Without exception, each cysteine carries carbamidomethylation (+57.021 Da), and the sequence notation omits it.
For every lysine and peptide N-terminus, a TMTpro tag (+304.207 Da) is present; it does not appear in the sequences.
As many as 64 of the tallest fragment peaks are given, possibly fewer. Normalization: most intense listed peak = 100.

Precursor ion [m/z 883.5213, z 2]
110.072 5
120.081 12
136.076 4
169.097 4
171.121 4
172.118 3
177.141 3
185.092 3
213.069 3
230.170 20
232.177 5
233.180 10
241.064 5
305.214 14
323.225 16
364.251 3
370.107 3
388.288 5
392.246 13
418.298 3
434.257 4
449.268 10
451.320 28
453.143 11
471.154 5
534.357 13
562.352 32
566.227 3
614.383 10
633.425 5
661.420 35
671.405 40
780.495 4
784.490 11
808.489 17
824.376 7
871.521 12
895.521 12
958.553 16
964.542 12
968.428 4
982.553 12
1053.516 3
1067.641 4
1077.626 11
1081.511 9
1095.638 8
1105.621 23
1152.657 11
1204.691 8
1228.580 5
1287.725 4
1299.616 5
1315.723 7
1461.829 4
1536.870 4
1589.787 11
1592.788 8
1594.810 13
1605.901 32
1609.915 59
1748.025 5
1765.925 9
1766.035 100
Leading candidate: SGLVFSSIGYK (prob. 0.99)
Formula: C70[13C]14H134N14[15N]4O22
Theoretical neutral mass: 1765.0271 Da
Mass error: +0.5 ppm
Species: Python bivittatus
Matched peaks: 451.320 = y1 +K; 614.383 = y2 +Y; 671.405 = y3 +G; 784.490 = y4 +I; 871.521 = y5 +S; 958.553 = y6 +S; 1105.621 = y7 +F; 1204.691 = y8 +V; 392.246 = b1 +S; 449.268 = b2 +G; 562.352 = b3 +L; 661.420 = b4 +V; 808.489 = b5 +F; 895.521 = b6 +S; 982.553 = b7 +S; 1095.638 = b8 +I; 1152.657 = b9 +G; 1315.723 = b10 +Y; 964.542 = b7-H2O; 1077.626 = b8-H2O; 364.251 = a1; 534.357 = a3; 633.425 = a4; 780.495 = a5; 1067.641 = a8; 1287.725 = a10; 1766.035 = parent; 120.081 = immonium F; 136.076 = immonium Y; 305.214 = intact tag

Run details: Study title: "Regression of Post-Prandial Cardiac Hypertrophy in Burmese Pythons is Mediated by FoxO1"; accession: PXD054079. The sample was obtained from Python bivittatus. Sample details: material: heart ventricle tissue; mixed: pooled feeding timepoints (TMT multiplex). Protease for the digest: trypsin. Spectrometer: Q Exactive HF-X. Fragment m/z values are singly charged equivalents where a charge could be assigned, and as recorded otherwise.